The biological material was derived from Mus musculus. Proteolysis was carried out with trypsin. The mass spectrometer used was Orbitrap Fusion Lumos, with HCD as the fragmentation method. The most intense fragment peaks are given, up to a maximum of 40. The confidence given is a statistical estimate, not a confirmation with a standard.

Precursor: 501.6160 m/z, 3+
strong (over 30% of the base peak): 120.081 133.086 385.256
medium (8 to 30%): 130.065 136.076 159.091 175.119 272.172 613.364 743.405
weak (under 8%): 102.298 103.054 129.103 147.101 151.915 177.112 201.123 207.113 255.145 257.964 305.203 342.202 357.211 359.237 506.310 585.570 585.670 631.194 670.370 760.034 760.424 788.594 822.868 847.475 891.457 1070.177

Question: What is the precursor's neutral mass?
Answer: Taking the proton mass 1.00728 off the m/z and then multiplying by 3 gives 1501.826 Da.

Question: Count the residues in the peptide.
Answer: It has 12 residues.

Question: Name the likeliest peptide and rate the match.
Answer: KLDLWSFLDIPR, probability 99%

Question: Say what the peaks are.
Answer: 120.081 -> F immonium, 385.256 -> y3, 613.364 -> y5, 175.119 -> y1, 272.172 -> y2, 159.091 -> W immonium, 743.405 -> b6, 847.475 -> y7, 255.145 -> y2-NH3, 760.424 -> y6, 342.202 -> LDL internal, 357.211 -> b3

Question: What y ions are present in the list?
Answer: y1, y2, y3, y5, y6 and y7.

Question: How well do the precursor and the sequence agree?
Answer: The calculated value is m/z 501.6170, and the resulting error is -2.1 ppm.